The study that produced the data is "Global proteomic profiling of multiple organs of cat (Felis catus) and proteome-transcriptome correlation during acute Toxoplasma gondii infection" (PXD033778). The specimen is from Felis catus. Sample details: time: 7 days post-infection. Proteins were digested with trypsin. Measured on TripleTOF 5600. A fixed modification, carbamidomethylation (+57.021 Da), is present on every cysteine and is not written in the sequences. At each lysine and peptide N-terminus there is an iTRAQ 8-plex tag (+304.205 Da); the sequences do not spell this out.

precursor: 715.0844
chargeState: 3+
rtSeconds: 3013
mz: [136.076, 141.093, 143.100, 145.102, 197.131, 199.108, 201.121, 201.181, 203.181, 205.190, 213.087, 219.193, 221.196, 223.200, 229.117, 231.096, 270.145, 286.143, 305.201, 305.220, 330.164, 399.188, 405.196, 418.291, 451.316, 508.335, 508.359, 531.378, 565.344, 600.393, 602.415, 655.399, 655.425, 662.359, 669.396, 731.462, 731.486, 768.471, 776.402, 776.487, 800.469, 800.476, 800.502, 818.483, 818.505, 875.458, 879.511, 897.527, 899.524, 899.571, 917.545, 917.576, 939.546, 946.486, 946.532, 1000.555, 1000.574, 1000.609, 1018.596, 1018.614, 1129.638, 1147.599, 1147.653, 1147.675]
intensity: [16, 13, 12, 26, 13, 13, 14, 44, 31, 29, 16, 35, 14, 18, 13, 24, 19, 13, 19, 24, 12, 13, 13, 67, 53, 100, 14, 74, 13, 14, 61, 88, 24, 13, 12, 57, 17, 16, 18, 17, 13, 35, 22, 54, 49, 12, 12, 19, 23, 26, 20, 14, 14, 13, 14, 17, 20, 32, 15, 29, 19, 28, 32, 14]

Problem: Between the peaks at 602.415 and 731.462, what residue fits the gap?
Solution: The residue matching the gap of 129.047 is glutamate (E), residue mass 129.043.

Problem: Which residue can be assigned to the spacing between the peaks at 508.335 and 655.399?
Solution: The gap equals 147.064 and corresponds to phenylalanine (F), which has a residue mass of 147.068.

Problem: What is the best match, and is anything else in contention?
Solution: LLAESVTEVEIFGK (confidence 0.99)

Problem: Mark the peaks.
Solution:
  508.34 y_2
  655.40 y_3
  531.38 b_2
  418.29 b_1
  602.42 b_3
  731.46 b_4
  818.48 b_5
  451.32 y_1
  800.48 b_5-18
  1000.61 b_7-18
  1147.65 b_8
  1018.61 b_7
  231.10 int TE
  1129.64 b_8-18
  897.53 y_5
  213.09 int TE-18
  917.58 b_6
  201.12 int VT
  229.12 int EV
  330.16 int VTE
  879.51 y_5-18

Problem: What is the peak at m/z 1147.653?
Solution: The peak at m/z 1147.653 comes from b_8, that is, the first 8 residues (LLAESVTE), charge 1+.